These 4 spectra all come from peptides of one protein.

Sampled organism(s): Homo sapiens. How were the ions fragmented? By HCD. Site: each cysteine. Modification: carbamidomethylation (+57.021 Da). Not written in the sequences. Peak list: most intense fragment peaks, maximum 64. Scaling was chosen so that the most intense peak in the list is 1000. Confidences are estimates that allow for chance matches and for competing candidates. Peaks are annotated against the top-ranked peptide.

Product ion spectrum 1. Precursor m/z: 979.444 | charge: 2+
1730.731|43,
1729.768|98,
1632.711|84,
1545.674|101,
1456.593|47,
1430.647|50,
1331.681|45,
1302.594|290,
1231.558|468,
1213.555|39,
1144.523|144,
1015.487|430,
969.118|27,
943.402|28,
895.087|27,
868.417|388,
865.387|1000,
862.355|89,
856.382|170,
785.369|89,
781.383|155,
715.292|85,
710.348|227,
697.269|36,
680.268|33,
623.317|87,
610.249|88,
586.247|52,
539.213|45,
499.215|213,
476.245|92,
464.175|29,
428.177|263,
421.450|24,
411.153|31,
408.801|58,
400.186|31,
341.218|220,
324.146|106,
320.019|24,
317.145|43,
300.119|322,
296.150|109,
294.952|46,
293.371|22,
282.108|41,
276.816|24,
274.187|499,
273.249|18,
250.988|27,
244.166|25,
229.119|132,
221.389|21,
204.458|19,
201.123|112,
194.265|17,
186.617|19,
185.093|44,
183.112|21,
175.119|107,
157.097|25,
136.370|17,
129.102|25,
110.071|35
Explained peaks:
865.387: y(16)(2+)
274.187: y(2)
1231.558: y(11)
1015.487: y(9)
868.417: y(8)
300.119: internal PSD
1302.594: y(12)
428.177: internal PSDQ
710.348: y(6)
499.215: internal PSDQA
856.382: y(16)-H2O(2+)
781.383: y(7)
1144.523: y(10)
229.119: b(2)
201.123: a(2)
175.119: y(1)
1545.674: y(14)
1729.768: y(16)
476.245: y(4)
623.317: y(5)
1632.711: y(15)
586.247: internal PSDQAS
1430.647: y(13)
185.093: internal PS
282.108: internal PSD-H2O
1213.555: y(11)-H2O
943.402: b(9)
157.097: internal PS-CO
Top candidate: VEPSDQASEFSASFSDVR - almost certain

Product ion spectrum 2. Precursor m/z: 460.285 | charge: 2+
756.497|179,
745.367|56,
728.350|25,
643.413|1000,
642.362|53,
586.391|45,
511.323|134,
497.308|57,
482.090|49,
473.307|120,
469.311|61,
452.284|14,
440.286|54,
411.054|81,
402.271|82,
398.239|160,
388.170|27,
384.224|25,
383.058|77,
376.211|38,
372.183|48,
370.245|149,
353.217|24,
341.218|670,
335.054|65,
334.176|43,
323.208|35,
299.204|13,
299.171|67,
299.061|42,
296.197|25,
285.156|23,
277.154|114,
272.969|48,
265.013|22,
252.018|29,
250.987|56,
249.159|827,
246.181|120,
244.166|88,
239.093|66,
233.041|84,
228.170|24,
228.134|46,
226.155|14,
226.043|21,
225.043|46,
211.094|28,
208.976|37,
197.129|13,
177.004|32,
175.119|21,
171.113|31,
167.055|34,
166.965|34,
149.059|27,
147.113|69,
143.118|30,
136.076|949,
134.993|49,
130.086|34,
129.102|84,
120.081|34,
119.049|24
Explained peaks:
643.413: y(7)
136.076: Imm-Y
249.159: a(2)
341.218: internal LAGV
756.497: y(8)
473.307: y(5)
246.181: y(2)
277.154: b(2)
129.102: y(1)-H2O
402.271: y(4)
147.113: y(1)
299.171: internal GLAG
228.134: internal AGV
586.391: y(6)
334.176: b(3)
130.086: y(1)-NH3
171.113: internal LG
143.118: internal LG-CO
228.170: y(2)-H2O
Top candidate: YLGLAGVVK - almost certain

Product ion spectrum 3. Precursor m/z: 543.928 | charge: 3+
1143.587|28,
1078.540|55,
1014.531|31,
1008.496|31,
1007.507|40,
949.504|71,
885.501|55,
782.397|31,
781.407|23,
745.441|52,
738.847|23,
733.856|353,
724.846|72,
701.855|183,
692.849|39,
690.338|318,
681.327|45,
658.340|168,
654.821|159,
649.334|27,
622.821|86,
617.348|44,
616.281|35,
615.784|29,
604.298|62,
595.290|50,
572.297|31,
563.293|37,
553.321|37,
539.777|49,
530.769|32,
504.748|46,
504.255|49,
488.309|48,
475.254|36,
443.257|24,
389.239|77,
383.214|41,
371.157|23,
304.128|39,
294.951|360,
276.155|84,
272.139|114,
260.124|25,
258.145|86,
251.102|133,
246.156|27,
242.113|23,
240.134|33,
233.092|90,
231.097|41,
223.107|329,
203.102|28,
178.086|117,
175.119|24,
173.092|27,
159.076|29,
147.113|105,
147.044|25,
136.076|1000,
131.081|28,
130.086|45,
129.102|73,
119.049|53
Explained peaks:
136.076: Imm-Y
733.856: y(13)(2+)
223.107: a(2)
690.338: y(12)(2+)
701.855: y(13)-CH4SO(2+)
658.340: y(12)-CH4SO(2+)
654.821: y(11)(2+)
251.102: b(2)
147.113: y(1)
233.092: b(2)-H2O
622.821: y(11)-CH4SO(2+)
258.145: y(2)-H2O
276.155: y(2)
389.239: y(3)
129.102: y(1)-H2O
724.846: y(13)-H2O(2+)
949.504: y(8)
604.298: y(10)(2+)
885.501: y(8)-CH4SO
1078.540: y(9)
745.441: y(6)
595.290: y(10)-H2O(2+)
539.777: y(9)(2+)
488.309: y(4)
130.086: y(1)-NH3
681.327: y(12)-H2O(2+)
617.348: y(5)
231.097: internal TE
304.128: b(3)-H2O
475.254: y(8)(2+)
530.769: y(9)-H2O(2+)
572.297: y(10)-CH4SO(2+)
159.076: internal SA
203.102: internal TE-CO
131.081: internal SA-CO
1143.587: y(10)-CH4SO
173.092: internal AT
260.124: internal SAT
443.257: y(8)-CH4SO(2+)
242.113: internal SAT-H2O
Top candidate: YSATEEGM[Oxidation]KEVLEK - almost certain

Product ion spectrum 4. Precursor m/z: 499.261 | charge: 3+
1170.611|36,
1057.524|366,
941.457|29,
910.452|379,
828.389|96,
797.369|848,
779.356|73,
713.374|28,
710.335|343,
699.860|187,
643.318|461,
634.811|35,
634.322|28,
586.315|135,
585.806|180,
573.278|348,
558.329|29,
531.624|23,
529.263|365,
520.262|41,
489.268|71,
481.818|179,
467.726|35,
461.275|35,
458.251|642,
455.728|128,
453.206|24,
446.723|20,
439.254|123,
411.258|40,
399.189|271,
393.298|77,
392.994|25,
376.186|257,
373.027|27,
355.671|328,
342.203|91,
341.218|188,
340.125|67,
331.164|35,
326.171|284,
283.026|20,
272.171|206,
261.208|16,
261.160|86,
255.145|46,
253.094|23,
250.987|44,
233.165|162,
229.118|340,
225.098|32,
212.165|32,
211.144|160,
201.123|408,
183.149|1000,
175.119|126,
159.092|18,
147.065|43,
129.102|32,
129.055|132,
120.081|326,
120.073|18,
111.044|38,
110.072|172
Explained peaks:
183.149: a(2)
797.369: y(6)
458.251: y(3)
643.318: y(10)(2+)
201.123: internal LS
910.452: y(7)
1057.524: y(8)
529.263: y(8)(2+)
573.278: y(4)
710.335: y(5)
229.118: internal ID
355.671: y(5)(2+)
120.081: Imm-F
326.171: b(3)
399.189: y(6)(2+)
376.186: internal DIF
272.171: y(2)
699.860: y(11)(2+)
585.806: y(9)(2+)
110.072: Imm-H
233.165: internal IF-CO
211.144: b(2)
455.728: y(7)(2+)
175.119: y(1)
439.254: b(4)
342.203: internal IDI
261.160: internal IF
779.356: y(6)-H2O
489.268: internal IDIF
340.125: internal SHD
255.145: y(2)-NH3
520.262: y(8)-H2O(2+)
411.258: a(4)
1170.611: y(9)
461.275: internal IFLS
634.811: y(10)-NH3(2+)
225.098: internal SH
453.206: internal LSHD
253.094: internal HD
446.723: y(7)-H2O(2+)
159.092: Imm-W
Top candidate: PIDIFLSHDWPR - almost certain

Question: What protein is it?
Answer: Lariat debranching enzyme (DBR1, Q9UK59).

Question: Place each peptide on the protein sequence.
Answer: YLGLAGVVK (106-114), PIDIFLSHDWPR (167-178), YSATEEGMKEVLEK (317-330), VEPSDQASEFSASFSDVR (452-469).

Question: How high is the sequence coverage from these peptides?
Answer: The protein has 544 residues and they cover 53 of them (10%).